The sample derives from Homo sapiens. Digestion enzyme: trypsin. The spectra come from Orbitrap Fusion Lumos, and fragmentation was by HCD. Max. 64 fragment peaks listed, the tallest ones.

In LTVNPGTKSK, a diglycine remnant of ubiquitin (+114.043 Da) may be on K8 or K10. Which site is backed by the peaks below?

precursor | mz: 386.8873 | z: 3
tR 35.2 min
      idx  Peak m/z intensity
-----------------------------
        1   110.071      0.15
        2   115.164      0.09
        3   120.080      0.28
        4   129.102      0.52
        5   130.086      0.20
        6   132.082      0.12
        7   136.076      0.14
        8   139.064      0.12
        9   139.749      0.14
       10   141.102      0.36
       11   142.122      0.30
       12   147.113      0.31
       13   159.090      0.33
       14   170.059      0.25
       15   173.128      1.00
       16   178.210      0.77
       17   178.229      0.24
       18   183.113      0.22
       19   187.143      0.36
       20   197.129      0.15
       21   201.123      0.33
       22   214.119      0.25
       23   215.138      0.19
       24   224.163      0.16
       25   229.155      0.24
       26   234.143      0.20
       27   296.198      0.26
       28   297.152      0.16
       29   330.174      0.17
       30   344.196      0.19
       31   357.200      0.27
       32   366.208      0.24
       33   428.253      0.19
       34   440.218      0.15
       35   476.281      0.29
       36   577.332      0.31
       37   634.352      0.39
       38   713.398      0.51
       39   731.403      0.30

There is a fit between y1 at 147.113 and y2 at 234.143 and K8, and none between y1 at 147.113 and y2 at 234.143 and K10. The site is K8: LTVNPGTK(+114.04)SK.

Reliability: almost certain, 99%
Peak annotations:
mz,ion
129.102,y1-H2O
130.086,y1-NH3
147.113,y1
187.143,a2
197.129,b2-H2O
215.138,b2
234.143,y2
296.198,b3-H2O
357.200,y6-H2O(2+)
366.208,y6(2+)
428.253,b4
476.281,y3
577.332,y4
634.352,y5
713.398,y6-H2O
731.403,y6